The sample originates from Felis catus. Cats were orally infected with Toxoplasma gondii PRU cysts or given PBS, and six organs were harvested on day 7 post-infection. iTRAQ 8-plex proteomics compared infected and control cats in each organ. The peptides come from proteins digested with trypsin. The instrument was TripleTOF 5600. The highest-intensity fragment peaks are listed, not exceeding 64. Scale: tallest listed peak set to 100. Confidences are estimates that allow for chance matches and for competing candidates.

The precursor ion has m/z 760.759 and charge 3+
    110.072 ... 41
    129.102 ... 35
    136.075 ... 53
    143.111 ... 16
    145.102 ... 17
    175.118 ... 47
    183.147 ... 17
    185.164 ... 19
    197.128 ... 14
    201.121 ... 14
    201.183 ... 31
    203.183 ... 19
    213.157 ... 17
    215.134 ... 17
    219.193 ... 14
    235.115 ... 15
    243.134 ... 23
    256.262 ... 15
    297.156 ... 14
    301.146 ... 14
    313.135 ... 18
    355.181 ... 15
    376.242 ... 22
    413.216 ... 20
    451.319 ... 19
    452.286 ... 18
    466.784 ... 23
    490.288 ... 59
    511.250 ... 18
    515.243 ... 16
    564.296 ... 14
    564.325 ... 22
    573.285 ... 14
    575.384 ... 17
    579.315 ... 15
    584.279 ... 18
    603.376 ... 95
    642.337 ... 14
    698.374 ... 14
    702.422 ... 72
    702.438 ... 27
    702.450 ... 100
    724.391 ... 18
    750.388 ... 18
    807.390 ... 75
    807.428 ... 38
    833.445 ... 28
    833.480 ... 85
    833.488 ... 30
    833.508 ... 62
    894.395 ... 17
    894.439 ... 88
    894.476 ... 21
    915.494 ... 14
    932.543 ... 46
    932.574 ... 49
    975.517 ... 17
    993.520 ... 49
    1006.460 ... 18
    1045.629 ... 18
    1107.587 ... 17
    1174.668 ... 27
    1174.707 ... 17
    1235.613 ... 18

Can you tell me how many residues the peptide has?
A total of 18 residues.

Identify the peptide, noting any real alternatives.
(itraq8)-ANIVMVLEIVSGGELFER (0.99)

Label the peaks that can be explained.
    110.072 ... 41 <n/a>
    129.102 ... 35 <n/a>
    136.075 ... 53 <n/a>
    143.111 ... 16 <n/a>
    145.102 ... 17 <n/a>
    175.118 ... 47 <y1>
    183.147 ... 17 <n/a>
    185.164 ... 19 <n/a>
    197.128 ... 14 <n/a>
    201.121 ... 14 <n/a>
    201.183 ... 31 <n/a>
    203.183 ... 19 <n/a>
    213.157 ... 17 <n/a>
    215.134 ... 17 <n/a>
    219.193 ... 14 <n/a>
    235.115 ... 15 <n/a>
    243.134 ... 23 <n/a>
    256.262 ... 15 <n/a>
    297.156 ... 14 <n/a>
    301.146 ... 14 <internal-VSGG>
    313.135 ... 18 <n/a>
    355.181 ... 15 <n/a>
    376.242 ... 22 <b1>
    413.216 ... 20 <n/a>
    451.319 ... 19 <n/a>
    452.286 ... 18 <n/a>
    466.784 ... 23 <n/a>
    490.288 ... 59 <b2>
    511.250 ... 18 <n/a>
    515.243 ... 16 <n/a>
    564.296 ... 14 <n/a>
    564.325 ... 22 <n/a>
    573.285 ... 14 <n/a>
    575.384 ... 17 <a3>
    579.315 ... 15 <n/a>
    584.279 ... 18 <n/a>
    603.376 ... 95 <b3>
    642.337 ... 14 <n/a>
    698.374 ... 14 <n/a>
    702.422 ... 72 <n/a>
    702.438 ... 27 <n/a>
    702.450 ... 100 <b4>
    724.391 ... 18 <y13^2>
    750.388 ... 18 <y6>
    807.390 ... 75 <y7>
    807.428 ... 38 <n/a>
    833.445 ... 28 <n/a>
    833.480 ... 85 <n/a>
    833.488 ... 30 <b5>
    833.508 ... 62 <n/a>
    894.395 ... 17 <n/a>
    894.439 ... 88 <y8>
    894.476 ... 21 <n/a>
    915.494 ... 14 <n/a>
    932.543 ... 46 <b6>
    932.574 ... 49 <n/a>
    975.517 ... 17 <n/a>
    993.520 ... 49 <n/a>
    1006.460 ... 18 <n/a>
    1045.629 ... 18 <b7>
    1107.587 ... 17 <n/a>
    1174.668 ... 27 <b8>
    1174.707 ... 17 <n/a>
    1235.613 ... 18 <y11>